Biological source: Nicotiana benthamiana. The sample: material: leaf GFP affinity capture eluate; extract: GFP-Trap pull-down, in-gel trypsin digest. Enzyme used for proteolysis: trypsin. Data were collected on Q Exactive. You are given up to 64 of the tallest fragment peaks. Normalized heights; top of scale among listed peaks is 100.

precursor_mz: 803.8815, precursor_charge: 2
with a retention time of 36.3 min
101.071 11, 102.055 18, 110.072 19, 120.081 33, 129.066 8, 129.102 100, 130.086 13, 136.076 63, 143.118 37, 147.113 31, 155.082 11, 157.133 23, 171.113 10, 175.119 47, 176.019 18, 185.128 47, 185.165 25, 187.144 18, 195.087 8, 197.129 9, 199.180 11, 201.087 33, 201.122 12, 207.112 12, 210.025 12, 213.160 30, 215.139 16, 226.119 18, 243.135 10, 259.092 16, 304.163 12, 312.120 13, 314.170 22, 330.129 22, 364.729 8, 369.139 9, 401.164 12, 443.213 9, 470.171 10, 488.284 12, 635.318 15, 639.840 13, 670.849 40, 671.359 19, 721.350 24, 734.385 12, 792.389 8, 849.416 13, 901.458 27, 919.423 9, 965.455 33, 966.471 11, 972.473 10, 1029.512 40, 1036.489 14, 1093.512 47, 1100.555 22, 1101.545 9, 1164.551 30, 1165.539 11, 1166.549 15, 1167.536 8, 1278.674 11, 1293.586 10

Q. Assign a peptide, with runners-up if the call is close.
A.
1. IAEEAGAC[Carbamidomethyl]AVM[Oxidation]ALER, probability 99%

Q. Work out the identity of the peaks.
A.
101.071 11 unassigned, 102.055 18 Imm-E, 110.072 19 unassigned, 120.081 33 unassigned, 129.066 8 unassigned, 129.102 100 unassigned, 130.086 13 unassigned, 136.076 63 unassigned, 143.118 37 unassigned, 147.113 31 unassigned, 155.082 11 unassigned, 157.133 23 a2, 171.113 10 unassigned, 175.119 47 y1, 176.019 18 unassigned, 185.128 47 b2, 185.165 25 unassigned, 187.144 18 unassigned, 195.087 8 unassigned, 197.129 9 unassigned, 199.180 11 unassigned, 201.087 33 unassigned, 201.122 12 unassigned, 207.112 12 unassigned, 210.025 12 unassigned, 213.160 30 unassigned, 215.139 16 unassigned, 226.119 18 unassigned, 243.135 10 unassigned, 259.092 16 unassigned, 304.163 12 y2, 312.120 13 internal AEE-H2O, 314.170 22 b3, 330.129 22 internal AEE, 364.729 8 unassigned, 369.139 9 unassigned, 401.164 12 internal AEEA, 443.213 9 b4, 470.171 10 unassigned, 488.284 12 y4, 635.318 15 y5, 639.840 13 unassigned, 670.849 40 unassigned, 671.359 19 unassigned, 721.350 24 unassigned, 734.385 12 y6, 792.389 8 unassigned, 849.416 13 unassigned, 901.458 27 y8-CH4SO, 919.423 9 unassigned, 965.455 33 y8, 966.471 11 unassigned, 972.473 10 unassigned, 1029.512 40 y10-CH4SO, 1036.489 14 y9, 1093.512 47 y10, 1100.555 22 y11-CH4SO, 1101.545 9 unassigned, 1164.551 30 y11, 1165.539 11 unassigned, 1166.549 15 unassigned, 1167.536 8 unassigned, 1278.674 11 unassigned, 1293.586 10 y12

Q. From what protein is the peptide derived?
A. pyridoxal 5'-phosphate synthase (glutamine hydrolyzing) (LOC104246086, A0A1U7YLK6, Nicotiana sylvestris), residues 50 to 64.